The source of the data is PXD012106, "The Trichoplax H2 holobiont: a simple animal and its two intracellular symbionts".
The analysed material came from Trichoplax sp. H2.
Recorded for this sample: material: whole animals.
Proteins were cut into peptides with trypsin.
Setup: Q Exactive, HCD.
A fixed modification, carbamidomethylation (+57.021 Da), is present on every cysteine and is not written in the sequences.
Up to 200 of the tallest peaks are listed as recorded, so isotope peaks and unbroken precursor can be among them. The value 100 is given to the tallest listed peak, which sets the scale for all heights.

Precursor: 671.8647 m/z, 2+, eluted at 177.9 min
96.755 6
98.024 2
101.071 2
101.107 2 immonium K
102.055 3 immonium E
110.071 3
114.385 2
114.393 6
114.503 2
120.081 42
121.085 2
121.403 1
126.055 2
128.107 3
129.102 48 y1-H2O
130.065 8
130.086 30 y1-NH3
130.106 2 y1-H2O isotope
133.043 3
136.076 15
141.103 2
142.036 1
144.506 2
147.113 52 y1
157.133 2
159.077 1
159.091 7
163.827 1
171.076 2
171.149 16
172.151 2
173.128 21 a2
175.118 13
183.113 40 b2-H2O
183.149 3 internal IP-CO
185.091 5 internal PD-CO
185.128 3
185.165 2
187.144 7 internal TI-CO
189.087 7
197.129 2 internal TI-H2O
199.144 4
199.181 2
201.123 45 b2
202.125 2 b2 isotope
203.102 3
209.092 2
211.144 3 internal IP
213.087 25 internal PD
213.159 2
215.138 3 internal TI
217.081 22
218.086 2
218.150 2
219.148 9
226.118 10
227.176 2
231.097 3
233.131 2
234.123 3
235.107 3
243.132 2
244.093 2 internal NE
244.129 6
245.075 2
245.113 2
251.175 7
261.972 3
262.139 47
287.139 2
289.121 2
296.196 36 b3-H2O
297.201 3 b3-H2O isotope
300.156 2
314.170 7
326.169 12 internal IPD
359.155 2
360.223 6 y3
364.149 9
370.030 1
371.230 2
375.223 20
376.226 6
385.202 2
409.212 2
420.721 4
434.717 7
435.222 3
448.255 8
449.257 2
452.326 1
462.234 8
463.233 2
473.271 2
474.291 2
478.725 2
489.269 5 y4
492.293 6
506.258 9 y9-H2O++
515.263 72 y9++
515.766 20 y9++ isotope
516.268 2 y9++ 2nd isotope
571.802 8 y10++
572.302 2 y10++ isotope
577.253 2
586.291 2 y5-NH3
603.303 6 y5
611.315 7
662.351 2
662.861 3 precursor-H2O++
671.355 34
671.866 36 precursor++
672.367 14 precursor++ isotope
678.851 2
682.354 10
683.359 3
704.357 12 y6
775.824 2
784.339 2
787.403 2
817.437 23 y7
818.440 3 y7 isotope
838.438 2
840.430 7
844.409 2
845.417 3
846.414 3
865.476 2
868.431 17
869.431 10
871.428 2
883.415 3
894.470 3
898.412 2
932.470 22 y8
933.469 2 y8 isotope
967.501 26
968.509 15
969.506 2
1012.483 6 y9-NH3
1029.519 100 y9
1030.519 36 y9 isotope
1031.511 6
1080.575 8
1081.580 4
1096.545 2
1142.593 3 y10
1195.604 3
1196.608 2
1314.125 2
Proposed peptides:
#1 VTIPDLTNENVK	firm, 99%
Formula: C58H99N15O21
Intensity explained: 56%
Neutral mass: 1341.715 Da
Residues the ladder does not order: V1-T2, N10-V11